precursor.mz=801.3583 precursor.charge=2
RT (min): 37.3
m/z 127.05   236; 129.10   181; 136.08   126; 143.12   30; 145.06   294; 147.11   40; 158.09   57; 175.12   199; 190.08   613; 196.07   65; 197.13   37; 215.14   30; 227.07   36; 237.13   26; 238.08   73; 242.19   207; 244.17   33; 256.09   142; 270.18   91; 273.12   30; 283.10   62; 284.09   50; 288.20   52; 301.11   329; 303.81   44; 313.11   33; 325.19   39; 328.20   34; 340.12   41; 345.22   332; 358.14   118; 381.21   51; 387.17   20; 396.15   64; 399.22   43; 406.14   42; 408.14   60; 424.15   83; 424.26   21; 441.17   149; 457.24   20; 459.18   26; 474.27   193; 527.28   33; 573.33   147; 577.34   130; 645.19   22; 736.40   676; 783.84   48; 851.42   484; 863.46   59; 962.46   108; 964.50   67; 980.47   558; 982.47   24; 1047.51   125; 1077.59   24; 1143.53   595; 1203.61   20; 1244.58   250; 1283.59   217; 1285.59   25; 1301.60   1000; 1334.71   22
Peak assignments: y1 +R at 175.12, y2 +L at 288.20, y3 +G at 345.22, y4 +E at 474.27, y5 +V at 573.33, y6 +Y at 736.40, y7 +D at 851.42, y8 +E at 980.47, y9 +Y at 1143.53, y10 +T at 1244.58, y11 +G at 1301.60, b2 +[Carbamidomethyl]-DQ at 301.11, b3 +G at 358.14, b4 +T at 459.18, y1-NH3 at 158.09, y3-NH3 at 328.20, y4-NH3 at 457.24, y8-H2O at 962.46, y11-H2O at 1283.59, b2-H2O at 283.10, b2-NH3 at 284.09, b3-H2O at 340.12, b4-H2O at 441.17, a1 at 145.06, a2 at 273.12, int. VEGL at 399.22, int. YED at 408.14, imm Y at 136.08
Sequence: [Carbamidomethyl]-DQGTYEDYVEGLR
Est. probability: 0.50
Other possibilities: D[Carbamidomethyl]QGTYEDYVEGLR [0.10]
Same sequence; the site is what is uncertain.

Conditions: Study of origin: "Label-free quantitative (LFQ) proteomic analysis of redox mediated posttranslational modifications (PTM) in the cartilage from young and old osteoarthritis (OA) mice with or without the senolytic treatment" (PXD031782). The specimen is from Mus musculus. Sample conditions: strain: C57BL/6; material: knee joint cartilage; health: osteoarthritis (anterior cruciate ligament transection). Proteins were subjected to digestion with trypsin. The experiment used Q Exactive HF as its mass spectrometer.